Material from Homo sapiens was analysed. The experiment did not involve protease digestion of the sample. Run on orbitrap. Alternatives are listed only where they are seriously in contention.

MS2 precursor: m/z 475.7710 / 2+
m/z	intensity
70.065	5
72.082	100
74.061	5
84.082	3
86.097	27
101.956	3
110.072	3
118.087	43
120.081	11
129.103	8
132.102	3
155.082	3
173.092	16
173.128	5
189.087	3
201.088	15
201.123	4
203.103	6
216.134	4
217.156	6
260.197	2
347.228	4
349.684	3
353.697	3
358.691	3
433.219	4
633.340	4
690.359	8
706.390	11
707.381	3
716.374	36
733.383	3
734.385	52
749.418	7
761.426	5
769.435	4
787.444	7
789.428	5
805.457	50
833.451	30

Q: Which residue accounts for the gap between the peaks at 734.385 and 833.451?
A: The difference is 99.066, which corresponds to valine (V), residue mass 99.068.

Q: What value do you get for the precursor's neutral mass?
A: 949.527 Da, the result of (m/z minus 1.00728) times 2.

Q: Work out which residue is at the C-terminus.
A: V (valine).

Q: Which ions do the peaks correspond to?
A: 118.087 (y1+) | 217.156 (y2+) | 433.219 (b3+) | 633.340 (b5+) | 734.385 (b6+) | 833.451 (b7+) | 716.374 (b6-H2O+) | 358.691 (b6-H2O++) | 706.390 (a6+) | 805.457 (a7+) | 173.128 (int IS-CO) | 189.087 (int ST) | 201.123 (int IS) | 72.082 (immonium V) | 74.061 (immonium T) | 86.097 (immonium L/I) | 120.081 (immonium F)

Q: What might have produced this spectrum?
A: FERISTVV
Probability: 98%

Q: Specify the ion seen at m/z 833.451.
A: Peak at m/z 833.451, assigned b7+: the first 7 residues (FERISTV), charge 1+.

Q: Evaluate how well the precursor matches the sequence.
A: With a calculated m/z of 475.7689, the error comes to +4.4 ppm.

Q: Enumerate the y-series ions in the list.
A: y1 and y2.